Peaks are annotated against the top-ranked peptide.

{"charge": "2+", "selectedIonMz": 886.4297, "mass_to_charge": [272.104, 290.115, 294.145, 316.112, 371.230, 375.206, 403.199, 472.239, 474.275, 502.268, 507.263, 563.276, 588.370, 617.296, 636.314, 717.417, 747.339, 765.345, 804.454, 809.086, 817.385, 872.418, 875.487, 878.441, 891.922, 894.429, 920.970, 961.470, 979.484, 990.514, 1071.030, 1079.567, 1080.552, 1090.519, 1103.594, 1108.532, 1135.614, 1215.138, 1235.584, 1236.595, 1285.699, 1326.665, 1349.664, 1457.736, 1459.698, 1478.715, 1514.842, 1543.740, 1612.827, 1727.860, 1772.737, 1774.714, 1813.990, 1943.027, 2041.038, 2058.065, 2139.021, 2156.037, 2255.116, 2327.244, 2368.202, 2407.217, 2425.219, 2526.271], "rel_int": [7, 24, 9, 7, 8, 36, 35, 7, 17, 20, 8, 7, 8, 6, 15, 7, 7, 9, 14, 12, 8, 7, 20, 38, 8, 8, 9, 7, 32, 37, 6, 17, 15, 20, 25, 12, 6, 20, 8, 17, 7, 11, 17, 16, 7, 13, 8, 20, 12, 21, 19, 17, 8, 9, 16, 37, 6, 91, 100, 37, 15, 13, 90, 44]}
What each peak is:
- 294.145: y(2)
- 894.429: y(7)
- 507.263: b(5)
- 636.314: b(6)
- 765.345: b(7)
- 878.441: b(8)
- 979.484: b(9)
- 1108.532: b(10)
- 1236.595: b(11)
- 1349.664: b(12)
- 1478.715: b(13)
- 747.339: b(7)-H2O
- 961.470: b(9)-H2O
- 1090.519: b(10)-H2O
Hits:
1) HAQAVEELTEQLEQF (prob. 99%)
Modified residues: none | Elemental formula: C77H118N20O28 | Calculated monoisotopic mass: 1770.8424 Da | Precursor mass error: +1.4 ppm | Intensity explained: 17% | Backbone bonds with an ion: 9 of 14 | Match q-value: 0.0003 | From protein: Myosin-11 (MYH11, P35749) | Protein's organism: Homo sapiens | Observed mass: 1770.845 Da | Cleavage: one end was not made by the enzyme | Order taken from the database: H1-V5, Q14-F15

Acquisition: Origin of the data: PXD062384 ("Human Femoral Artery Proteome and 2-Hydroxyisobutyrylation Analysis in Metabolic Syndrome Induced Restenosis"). In terms of species, the sample is from Homo sapiens. Digestion of the proteins employed trypsin. Acquisition instrument: timsTOF Pro. Multiply charged fragments may be listed at their singly charged m/z, since the data were charge-deconvoluted.